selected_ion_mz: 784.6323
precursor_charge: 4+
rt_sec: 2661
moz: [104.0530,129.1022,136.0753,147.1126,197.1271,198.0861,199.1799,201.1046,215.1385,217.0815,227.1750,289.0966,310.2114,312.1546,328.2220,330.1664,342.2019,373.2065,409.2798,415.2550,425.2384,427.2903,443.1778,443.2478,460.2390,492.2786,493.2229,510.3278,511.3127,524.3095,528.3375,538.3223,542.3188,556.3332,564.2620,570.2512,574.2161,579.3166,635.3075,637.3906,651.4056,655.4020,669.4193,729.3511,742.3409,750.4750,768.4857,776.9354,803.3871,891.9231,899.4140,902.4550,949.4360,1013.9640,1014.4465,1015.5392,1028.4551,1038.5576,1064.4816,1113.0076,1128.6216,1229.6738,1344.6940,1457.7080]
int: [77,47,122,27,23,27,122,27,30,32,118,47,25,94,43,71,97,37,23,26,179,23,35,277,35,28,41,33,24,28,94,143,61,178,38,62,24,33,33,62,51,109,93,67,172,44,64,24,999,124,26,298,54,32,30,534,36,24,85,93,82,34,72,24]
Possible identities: {"APVDVAAAAGNYTSYQVPVDVEASGHYQQK": "60%"}
Measured neutral mass: 3134.500 Da
Explained peaks: y1-H2O at 129.10; immonium Y at 136.08; y1 at 147.11; y13^2+ at 729.35; y13 at 1457.71

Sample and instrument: Species sampled: Arabidopsis thaliana. Sample conditions: material: anthers; time: flower stage 12-15; genotype: QQS overexpression (35S:QQS-GFP); extract: anti-GFP immunoprecipitation. Proteins were digested with trypsin. Fragmentation by HCD; spectra measured on LTQ.